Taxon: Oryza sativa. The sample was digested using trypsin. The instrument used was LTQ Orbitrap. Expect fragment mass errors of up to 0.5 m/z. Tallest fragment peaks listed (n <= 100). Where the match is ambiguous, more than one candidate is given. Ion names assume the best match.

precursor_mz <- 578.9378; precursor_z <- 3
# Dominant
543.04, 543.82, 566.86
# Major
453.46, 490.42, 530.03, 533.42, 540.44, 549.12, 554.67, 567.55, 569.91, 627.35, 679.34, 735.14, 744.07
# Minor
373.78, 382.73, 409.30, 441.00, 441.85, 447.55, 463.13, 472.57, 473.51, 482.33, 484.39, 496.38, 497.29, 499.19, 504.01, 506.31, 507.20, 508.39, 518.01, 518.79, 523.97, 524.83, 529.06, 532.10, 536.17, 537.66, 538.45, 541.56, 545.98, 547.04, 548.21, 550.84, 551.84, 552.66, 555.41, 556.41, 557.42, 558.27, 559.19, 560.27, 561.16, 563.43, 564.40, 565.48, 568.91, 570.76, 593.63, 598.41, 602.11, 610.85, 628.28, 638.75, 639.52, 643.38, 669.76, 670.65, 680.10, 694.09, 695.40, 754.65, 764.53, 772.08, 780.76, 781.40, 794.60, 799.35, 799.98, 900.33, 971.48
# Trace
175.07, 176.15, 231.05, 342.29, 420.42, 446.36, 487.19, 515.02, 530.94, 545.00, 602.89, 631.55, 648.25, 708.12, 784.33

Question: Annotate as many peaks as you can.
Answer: 175.07 is y1+ | 540.44 is y4+ | 627.35 is y5+ | 764.53 is y6+ | 382.73 is y6++ | 482.33 is y8++ | 610.85 is y10++ | 679.34 is y11++ | 453.46 is y11+++ | 744.07 is y12++ | 794.60 is y13++ | 530.03 is y13+++ | 643.38 is b5+ | 900.33 is b7+ | 971.48 is b8+ | 554.67 is b9++ | 598.41 is b10++ | 780.76 is b13++ | 541.56 is y4+ iso1 | 628.28 is y5+ iso1

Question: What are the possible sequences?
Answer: FTEHQEQAHSVHER
Confidence in the match: 99%

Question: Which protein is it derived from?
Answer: Uncharacterized protein (OsJ_16146, B9FCH2), residues 568 to 581; the same sequence is also encoded elsewhere (other genes: 2).